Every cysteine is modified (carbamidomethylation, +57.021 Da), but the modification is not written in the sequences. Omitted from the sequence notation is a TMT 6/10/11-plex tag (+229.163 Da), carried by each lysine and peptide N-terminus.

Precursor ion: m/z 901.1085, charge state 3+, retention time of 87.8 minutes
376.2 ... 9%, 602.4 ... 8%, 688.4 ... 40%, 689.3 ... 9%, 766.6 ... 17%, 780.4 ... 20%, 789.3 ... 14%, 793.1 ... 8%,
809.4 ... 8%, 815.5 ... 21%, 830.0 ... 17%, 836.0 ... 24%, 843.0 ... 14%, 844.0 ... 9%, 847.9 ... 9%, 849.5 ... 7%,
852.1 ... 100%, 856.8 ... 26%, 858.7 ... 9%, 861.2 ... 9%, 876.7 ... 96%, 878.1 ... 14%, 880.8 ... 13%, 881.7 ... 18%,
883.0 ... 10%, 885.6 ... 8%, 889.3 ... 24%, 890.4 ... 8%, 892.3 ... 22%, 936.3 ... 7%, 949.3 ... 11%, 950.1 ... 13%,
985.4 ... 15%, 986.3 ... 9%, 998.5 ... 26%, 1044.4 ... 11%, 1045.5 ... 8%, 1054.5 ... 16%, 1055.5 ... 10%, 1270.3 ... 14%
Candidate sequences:
- SPHQLLS(+79.97)PSSFS(+79.97)PSATPSQK | outside chance
- S(+79.97)PHQLLSPSSFS(+79.97)PSATPSQK | outside chance
The doubt is over which residue is modified.
Precursor neutral mass: 2700.304 Da
Peaks accounted for (best match): 688.4 y4; 998.5 b16-H2O^2; 815.5 y13^2; 780.4 b12-H3PO4^2; 766.6 y13-H3PO4^2 or y12^2; 1054.5 b7-H2O; 878.1 b13^2; 789.3 y5; 1044.4 y8; 1055.5 b7-H2O M+1; 376.2 y1; 689.3 y4 M+1; 1045.5 y8 M+1

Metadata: The sample under study is from Homo sapiens. Sample details: strain: HEK293T; material: cells; extract: phosphopeptide enrichment (Fe-NTA); fraction: 1. Peptides were produced with trypsin as the protease. Instrument: Orbitrap Fusion Lumos (fragmentation by CID). Fragment tolerance: 0.5 m/z.